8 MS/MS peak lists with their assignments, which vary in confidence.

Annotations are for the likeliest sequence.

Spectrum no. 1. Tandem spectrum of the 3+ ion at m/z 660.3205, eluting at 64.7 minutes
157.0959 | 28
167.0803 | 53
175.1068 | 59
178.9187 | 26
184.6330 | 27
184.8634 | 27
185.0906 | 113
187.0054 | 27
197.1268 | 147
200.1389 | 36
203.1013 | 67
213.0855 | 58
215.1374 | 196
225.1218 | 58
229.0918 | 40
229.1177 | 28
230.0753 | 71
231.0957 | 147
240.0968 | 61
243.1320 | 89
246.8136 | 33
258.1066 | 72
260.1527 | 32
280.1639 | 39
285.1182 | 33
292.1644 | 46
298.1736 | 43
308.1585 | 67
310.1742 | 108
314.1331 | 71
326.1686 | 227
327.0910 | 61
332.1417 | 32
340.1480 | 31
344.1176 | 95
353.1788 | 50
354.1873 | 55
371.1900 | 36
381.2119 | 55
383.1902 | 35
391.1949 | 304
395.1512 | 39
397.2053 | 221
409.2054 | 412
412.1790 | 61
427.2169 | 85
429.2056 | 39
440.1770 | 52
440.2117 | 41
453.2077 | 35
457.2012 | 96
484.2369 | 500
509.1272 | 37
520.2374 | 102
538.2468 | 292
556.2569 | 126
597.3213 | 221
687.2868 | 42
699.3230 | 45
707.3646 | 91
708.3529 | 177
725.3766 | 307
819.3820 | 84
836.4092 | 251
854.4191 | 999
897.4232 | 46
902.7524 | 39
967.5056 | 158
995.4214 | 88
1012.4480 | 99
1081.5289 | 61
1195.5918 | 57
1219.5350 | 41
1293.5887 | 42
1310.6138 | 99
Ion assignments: 310.1742 [y(2) +YK]; 397.2053 [y(3) +S]; 484.2369 [y(4) +S]; 597.3213 [y(5) +I]; 725.3766 [y(6) +Q]; 854.4191 [y(7) +E]; 967.5056 [y(8) +I]; 1195.5918 [y(10) +NN]; 1310.6138 [y(11) +D]; 225.1218 [b(2) +(pyro)-EL]; 326.1686 [b(3) +T]; 427.2169 [b(4) +T]; 556.2569 [b(5) +E]; 1012.4480 [b(9)]; 292.1644 [y(2)-H2O]; 707.3646 [y(6)-H2O]; 708.3529 [y(6)-NH3]; 354.1873 [y(6)-H2O^2]; 836.4092 [y(7)-H2O]; 1293.5887 [y(11)-NH3]; 308.1585 [b(3)-H2O]; 409.2054 [b(4)-H2O]; 538.2468 [b(5)-H2O]; 995.4214 [b(9)-NH3]; 197.1268 [a(2)]; 298.1736 [a(3)]; 175.1068 [internal TT-CO]; 185.0906 [internal TT-H2O]; 203.1013 [internal TT]; 213.0855 [internal TE-H2O]; 215.1374 [internal LT]; 229.0918 [internal NN]; 229.1177 [internal ID]; 230.0753 [internal DN]; 231.0957 [internal TE]; 240.0968 [internal EQ-H2O]; 243.1320 [internal EI]; 258.1066 [internal EQ]; 314.1331 [internal TTE-H2O]; 332.1417 [internal TTE]; 344.1176 [internal DNN]; 353.1788 [internal IEQ-H2O]; 371.1900 [internal IEQ]; 457.2012 [internal IDNN]
Proposed peptide: (pyro)-ELTTEIDNNIEQISSYK
Reliability: fair

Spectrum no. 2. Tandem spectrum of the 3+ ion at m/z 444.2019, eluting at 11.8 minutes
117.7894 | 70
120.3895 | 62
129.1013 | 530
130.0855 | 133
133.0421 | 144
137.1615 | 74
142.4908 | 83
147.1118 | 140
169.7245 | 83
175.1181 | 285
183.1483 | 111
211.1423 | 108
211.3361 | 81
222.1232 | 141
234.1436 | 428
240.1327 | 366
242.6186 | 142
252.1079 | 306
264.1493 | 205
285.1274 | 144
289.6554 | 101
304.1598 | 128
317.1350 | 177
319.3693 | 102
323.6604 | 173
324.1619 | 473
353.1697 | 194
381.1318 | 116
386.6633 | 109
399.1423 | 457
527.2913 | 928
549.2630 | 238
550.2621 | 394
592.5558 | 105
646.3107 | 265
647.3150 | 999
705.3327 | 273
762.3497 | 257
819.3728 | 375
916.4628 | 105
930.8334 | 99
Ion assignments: 175.1181 [y(1) +R]; 304.1598 [y(2) +E]; 705.3327 [y(5) +C(cam)P(ox)K]; 353.1697 [y(5)^2]; 762.3497 [y(6) +G]; 819.3728 [y(7) +G]; 252.1079 [b(2) +HN]; 399.1423 [b(3) +M(ox)]; 285.1274 [b(5)^2 +LG]; 527.2913 [y(4)-H2O]; 264.1493 [y(4)-H2O^2]; 381.1318 [b(3)-H2O]; 133.0421 [immonium C(cam)]
Proposed peptide: HNM(ox)LGGC(cam)P(ox)KER
Reliability: fair

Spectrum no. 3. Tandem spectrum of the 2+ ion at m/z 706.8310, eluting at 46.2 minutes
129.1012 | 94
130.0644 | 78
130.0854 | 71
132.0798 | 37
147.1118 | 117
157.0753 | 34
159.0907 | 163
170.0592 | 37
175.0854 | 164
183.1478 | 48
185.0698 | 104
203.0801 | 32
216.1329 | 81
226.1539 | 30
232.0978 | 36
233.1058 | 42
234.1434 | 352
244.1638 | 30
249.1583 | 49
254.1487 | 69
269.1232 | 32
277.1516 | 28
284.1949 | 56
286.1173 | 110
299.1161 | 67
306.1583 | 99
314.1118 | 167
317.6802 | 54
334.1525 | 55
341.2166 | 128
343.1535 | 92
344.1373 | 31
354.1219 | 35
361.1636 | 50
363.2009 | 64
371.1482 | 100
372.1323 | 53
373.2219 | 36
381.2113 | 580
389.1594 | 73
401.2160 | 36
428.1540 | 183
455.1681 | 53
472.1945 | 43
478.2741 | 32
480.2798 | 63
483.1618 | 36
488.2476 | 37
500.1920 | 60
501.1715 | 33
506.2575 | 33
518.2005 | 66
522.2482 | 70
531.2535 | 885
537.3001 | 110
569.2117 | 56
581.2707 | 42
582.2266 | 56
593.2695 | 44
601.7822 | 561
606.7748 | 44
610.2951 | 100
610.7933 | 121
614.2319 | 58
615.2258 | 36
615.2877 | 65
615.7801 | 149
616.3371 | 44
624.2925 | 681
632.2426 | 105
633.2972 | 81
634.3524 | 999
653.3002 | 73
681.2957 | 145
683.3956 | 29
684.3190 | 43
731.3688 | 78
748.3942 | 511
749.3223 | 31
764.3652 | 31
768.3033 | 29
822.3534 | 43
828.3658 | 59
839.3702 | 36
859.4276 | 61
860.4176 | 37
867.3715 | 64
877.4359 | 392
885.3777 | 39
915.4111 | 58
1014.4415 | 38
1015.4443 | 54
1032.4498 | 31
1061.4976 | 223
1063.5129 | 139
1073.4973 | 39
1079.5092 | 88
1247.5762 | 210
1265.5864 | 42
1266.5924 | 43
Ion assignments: 147.1118 [y(1) +K]; 234.1434 [y(2) +S]; 381.2113 [y(3) +F]; 480.2798 [y(4) +V]; 537.3001 [y(5) +G]; 634.3524 [y(6) +P]; 317.6802 [y(6)^2]; 748.3942 [y(7) +N]; 877.4359 [y(8) +E]; 1079.5092 [y(9) +W(ox)]; 1265.5864 [y(10) +W]; 633.2972 [y(10)^2]; 334.1525 [b(2) +FW]; 1032.4498 [b(8)]; 129.1012 [y(1)-H2O]; 130.0854 [y(1)-NH3]; 216.1329 [y(2)-H2O]; 363.2009 [y(3)-H2O]; 616.3371 [y(6)-H2O]; 731.3688 [y(7)-NH3]; 859.4276 [y(8)-H2O]; 860.4176 [y(8)-NH3]; 1061.4976 [y(9)-H2O]; 531.2535 [y(9)-H2O^2]; 1247.5762 [y(10)-H2O]; 624.2925 [y(10)-H2O^2]; 1014.4415 [b(8)-H2O]; 306.1583 [a(2)]; 254.1487 [internal PGV]; 269.1232 [internal NPG]; 361.1636 [internal WW(ox)-CO]; 389.1594 [internal WW(ox)]; 401.2160 [internal PGVF]; 488.2476 [internal PGVFS]; 500.1920 [internal WW(ox)E-H2O]; 518.2005 [internal WW(ox)E]; 632.2426 [internal WW(ox)EN]; 159.0907 [immonium W]; 1266.5924 [y(10) iso1]
Proposed peptide: FWW(ox)ENPGVFSK
Reliability: fair

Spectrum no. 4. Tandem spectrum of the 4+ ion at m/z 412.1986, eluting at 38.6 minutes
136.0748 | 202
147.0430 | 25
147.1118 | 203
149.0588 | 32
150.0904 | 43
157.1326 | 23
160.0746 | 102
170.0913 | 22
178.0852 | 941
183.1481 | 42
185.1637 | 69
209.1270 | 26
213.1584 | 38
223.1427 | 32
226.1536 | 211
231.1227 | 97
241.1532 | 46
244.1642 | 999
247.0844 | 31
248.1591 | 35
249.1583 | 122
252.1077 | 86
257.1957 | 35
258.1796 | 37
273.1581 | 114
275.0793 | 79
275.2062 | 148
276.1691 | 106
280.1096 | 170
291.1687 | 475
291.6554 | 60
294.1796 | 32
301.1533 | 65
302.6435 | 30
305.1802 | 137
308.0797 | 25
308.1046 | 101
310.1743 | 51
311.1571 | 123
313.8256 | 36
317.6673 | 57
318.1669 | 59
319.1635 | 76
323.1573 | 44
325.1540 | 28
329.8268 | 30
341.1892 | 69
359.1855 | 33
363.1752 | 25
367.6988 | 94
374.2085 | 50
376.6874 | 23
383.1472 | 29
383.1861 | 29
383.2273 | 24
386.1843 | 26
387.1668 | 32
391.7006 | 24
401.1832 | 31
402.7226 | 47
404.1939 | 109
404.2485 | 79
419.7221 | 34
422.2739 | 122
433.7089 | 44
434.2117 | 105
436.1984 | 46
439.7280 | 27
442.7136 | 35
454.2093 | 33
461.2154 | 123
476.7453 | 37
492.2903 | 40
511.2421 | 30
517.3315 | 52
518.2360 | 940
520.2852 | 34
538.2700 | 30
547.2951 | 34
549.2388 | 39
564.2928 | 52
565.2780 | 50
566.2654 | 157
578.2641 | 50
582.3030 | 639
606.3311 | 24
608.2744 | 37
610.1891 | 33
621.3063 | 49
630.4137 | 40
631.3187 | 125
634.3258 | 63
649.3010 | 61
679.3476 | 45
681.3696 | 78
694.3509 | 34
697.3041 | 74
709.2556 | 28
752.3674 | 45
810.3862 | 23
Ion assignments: 147.1118 [y(1) +K]; 244.1642 [y(2) +P]; 404.1939 [y(3) +C(cam)]; 461.2154 [y(4) +G]; 518.2360 [y(5) +G]; 631.3187 [y(6) +L]; 319.1635 [b(2) +(ac)-YI]; 442.7136 [b(7)^2]; 226.1536 [y(2)-H2O]; 386.1843 [y(3)-H2O]; 387.1668 [y(3)-NH3]; 301.1533 [b(2)-H2O]; 752.3674 [b(6)-H2O]; 376.6874 [b(6)-H2O^2]; 433.7089 [b(7)-H2O^2]; 178.0852 [a(1)]; 291.1687 [a(2)]; 252.1077 [internal HN]; 275.0793 [internal GGC(cam)]; 383.1472 [internal HNM]; 511.2421 [internal KHNM]; 136.0748 [immonium Y]
Proposed peptide: (ac)-YIADKHNMLGGC(cam)PK
Reliability: good

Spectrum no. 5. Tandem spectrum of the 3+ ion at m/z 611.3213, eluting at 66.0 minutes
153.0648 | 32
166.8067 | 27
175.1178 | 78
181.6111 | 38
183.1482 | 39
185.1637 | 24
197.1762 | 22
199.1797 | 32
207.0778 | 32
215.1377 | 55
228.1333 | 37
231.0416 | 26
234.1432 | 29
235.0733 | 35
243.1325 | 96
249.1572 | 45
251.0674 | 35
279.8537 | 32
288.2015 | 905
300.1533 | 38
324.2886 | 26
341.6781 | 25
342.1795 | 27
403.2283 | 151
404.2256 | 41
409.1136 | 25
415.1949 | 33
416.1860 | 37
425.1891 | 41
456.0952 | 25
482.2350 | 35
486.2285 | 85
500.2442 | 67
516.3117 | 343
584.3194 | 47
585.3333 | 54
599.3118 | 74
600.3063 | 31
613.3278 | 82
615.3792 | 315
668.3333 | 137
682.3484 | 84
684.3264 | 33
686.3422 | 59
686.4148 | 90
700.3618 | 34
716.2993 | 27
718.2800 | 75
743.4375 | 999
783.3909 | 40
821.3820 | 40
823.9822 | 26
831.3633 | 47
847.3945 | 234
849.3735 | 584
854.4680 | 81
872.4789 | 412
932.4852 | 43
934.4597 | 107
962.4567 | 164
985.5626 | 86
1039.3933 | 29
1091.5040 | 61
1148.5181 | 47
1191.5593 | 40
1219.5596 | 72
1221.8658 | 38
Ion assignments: 175.1178 [y(1) +R]; 288.2015 [y(2) +I]; 403.2283 [y(3) +D]; 516.3117 [y(4) +L]; 615.3792 [y(5) +V]; 686.4148 [y(6) +A]; 743.4375 [y(7) +G]; 872.4789 [y(8) +E]; 985.5626 [y(9) +L]; 500.2442 [b(4)]; 613.3278 [b(5) +I]; 700.3618 [b(6) +S]; 847.3945 [b(7) +M(ox)]; 854.4680 [y(8)-H2O]; 482.2350 [b(4)-H2O]; 682.3484 [b(6)-H2O]; 341.6781 [b(6)-H2O^2]; 783.3909 [b(7)-CH4SO]; 415.1949 [b(7)-H2O^2]; 585.3333 [a(5)]; 207.0778 [internal SM(ox)-CO]; 215.1377 [internal EI-CO]; 228.1333 [internal GAV]; 235.0733 [internal SM(ox)]; 243.1325 [internal EI]; 300.1533 [internal LEG]
Proposed peptide: ER(me)AEISM(ox)LEGAVLDIR
Reliability: tentative
Other contenders: E(me)RAEISM(ox)LEGAVLDIR [speculative]; ERAE(me)ISM(ox)LEGAVLDIR [speculative]
Positional isomers that this scan does not fully resolve.

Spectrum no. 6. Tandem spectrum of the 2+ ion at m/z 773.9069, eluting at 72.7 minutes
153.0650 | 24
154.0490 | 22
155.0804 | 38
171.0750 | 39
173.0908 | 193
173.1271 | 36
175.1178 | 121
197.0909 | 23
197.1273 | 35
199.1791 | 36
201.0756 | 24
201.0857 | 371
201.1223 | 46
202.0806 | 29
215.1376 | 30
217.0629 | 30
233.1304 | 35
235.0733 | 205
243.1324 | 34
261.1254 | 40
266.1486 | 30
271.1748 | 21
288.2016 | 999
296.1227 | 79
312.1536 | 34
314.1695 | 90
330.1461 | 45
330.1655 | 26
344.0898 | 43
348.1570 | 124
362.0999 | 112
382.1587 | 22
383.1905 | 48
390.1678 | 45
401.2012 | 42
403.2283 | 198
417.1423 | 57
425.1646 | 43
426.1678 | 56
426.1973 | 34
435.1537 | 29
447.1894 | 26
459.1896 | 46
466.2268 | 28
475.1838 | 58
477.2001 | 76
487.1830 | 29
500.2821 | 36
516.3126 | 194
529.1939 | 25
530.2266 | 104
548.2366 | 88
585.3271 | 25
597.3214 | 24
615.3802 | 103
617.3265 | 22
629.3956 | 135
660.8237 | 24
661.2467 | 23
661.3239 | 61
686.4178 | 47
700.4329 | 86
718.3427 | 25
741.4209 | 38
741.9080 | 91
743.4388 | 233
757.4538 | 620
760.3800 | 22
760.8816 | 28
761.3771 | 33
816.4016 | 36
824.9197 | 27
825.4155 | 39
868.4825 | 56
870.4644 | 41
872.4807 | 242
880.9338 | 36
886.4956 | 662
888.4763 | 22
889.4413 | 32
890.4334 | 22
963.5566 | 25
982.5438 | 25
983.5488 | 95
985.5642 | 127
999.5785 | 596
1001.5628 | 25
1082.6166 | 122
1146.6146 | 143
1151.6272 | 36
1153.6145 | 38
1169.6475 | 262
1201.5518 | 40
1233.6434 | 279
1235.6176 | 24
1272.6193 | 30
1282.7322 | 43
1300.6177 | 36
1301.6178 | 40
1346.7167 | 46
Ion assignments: 175.1178 [y(1) +R]; 288.2016 [y(2) +I]; 403.2283 [y(3) +D]; 516.3126 [y(4) +L]; 615.3802 [y(5) +V]; 686.4178 [y(6) +A]; 743.4388 [y(7) +G]; 886.4956 [y(8) +E(me)]; 999.5785 [y(9) +L]; 1146.6146 [y(10) +M(ox)]; 1233.6434 [y(11) +S]; 617.3265 [y(11)^2]; 201.0857 [b(2) +AE]; 314.1695 [b(3) +I]; 401.2012 [b(4) +S]; 548.2366 [b(5) +M(ox)]; 661.3239 [b(6) +L]; 271.1748 [y(2)-NH3]; 868.4825 [y(8)-H2O]; 982.5438 [y(9)-NH3]; 1082.6166 [y(10)-CH4SO]; 1169.6475 [y(11)-CH4SO]; 585.3271 [y(11)-CH4SO^2]; 1282.7322 [y(12)-CH4SO]; 383.1905 [b(4)-H2O]; 530.2266 [b(5)-H2O]; 597.3214 [b(6)-CH4SO]; 173.0908 [a(2)]; 741.9080 [parent-CH4SO^2]; 173.1271 [internal IS-CO]; 201.1223 [internal IS]; 215.1376 [internal EI-CO]; 217.0629 [internal SM(ox)-H2O]; 233.1304 [internal M(ox)L-CO]; 235.0733 [internal SM(ox)]; 243.1324 [internal EI]; 261.1254 [internal M(ox)L]; 312.1536 [internal EIS-H2O]; 330.1461 [internal ISM(ox)-H2O]; 330.1655 [internal EIS]; 348.1570 [internal ISM(ox)]; 477.2001 [internal EISM(ox)]
Proposed peptide: AEISM(ox)LE(me)GAVLDIR
Reliability: fair

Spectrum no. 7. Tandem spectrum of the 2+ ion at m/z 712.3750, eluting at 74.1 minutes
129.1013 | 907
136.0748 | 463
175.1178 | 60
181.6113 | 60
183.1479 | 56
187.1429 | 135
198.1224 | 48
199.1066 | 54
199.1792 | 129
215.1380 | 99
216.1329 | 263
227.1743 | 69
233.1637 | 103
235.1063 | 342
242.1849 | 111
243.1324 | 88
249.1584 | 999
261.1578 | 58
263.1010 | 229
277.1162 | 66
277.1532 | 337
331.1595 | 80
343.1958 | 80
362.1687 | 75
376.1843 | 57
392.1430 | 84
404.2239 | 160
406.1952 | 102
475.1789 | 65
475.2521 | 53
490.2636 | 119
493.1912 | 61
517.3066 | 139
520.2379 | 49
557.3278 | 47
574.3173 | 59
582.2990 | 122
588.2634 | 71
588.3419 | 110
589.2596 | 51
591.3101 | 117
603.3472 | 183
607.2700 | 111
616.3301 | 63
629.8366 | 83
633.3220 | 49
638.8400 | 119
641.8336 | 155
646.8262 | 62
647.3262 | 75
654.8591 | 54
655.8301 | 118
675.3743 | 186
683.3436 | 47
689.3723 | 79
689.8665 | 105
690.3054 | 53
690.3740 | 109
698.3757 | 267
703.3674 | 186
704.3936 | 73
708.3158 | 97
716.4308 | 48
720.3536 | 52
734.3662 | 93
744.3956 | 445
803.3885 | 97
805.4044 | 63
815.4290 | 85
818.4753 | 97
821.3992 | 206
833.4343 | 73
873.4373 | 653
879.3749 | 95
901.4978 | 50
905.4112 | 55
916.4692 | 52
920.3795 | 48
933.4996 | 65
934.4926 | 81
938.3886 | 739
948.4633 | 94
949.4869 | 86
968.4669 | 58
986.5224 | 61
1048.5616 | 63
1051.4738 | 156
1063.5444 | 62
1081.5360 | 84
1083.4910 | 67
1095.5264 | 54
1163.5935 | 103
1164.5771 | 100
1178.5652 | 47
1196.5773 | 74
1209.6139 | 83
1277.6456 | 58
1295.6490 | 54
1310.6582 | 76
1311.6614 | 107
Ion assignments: no ion series assigned
Proposed peptide: unidentified

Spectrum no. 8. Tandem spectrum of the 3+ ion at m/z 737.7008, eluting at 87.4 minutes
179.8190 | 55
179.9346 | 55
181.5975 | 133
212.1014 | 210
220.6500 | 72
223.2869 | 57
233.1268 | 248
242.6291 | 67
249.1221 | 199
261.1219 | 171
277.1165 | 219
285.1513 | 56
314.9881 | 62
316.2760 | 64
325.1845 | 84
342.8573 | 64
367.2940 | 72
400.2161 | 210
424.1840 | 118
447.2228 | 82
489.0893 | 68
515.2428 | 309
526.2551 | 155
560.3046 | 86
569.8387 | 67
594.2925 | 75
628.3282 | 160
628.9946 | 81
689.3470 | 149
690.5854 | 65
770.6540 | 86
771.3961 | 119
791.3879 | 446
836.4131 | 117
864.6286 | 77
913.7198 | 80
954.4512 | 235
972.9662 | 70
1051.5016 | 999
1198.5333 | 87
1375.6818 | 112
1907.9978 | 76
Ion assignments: 400.2161 [y(4)]; 515.2428 [y(5) +D]; 628.3282 [y(6) +I]; 791.3879 [y(7) +Y]; 954.4512 [y(8) +Y]; 1051.5016 [y(9) +P]; 526.2551 [y(9)^2]; 1375.6818 [y(12) +PNL]; 277.1165 [b(2) +FE]; 447.2228 [b(4) +LG]; 560.3046 [b(5) +L]; 689.3470 [b(6) +E]; 836.4131 [b(7) +F]; 325.1845 [y(3)-H2O]; 249.1221 [a(2)]; 212.1014 [internal PN]; 233.1268 [internal PY-CO]; 261.1219 [internal PY]; 424.1840 [internal PYY]
Proposed peptide: FELGLEFPNLPYYIDGD(-h2o)VK
Reliability: good

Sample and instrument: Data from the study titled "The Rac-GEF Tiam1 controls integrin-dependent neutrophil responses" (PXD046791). organism=Mus musculus. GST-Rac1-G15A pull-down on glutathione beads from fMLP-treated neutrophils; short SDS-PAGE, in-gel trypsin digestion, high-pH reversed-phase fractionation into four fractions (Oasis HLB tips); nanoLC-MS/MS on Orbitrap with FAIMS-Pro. Recorded for this sample: material: neutrophils; treatment: fMLP; bait GST-Rac1-G15A; extract: GST-Rac1-G15A pull-down, high-pH reversed-phase fractions. Protein cleavage by trypsin. Acquisition details: instrument Orbitrap Fusion Lumos, fragmentation HCD.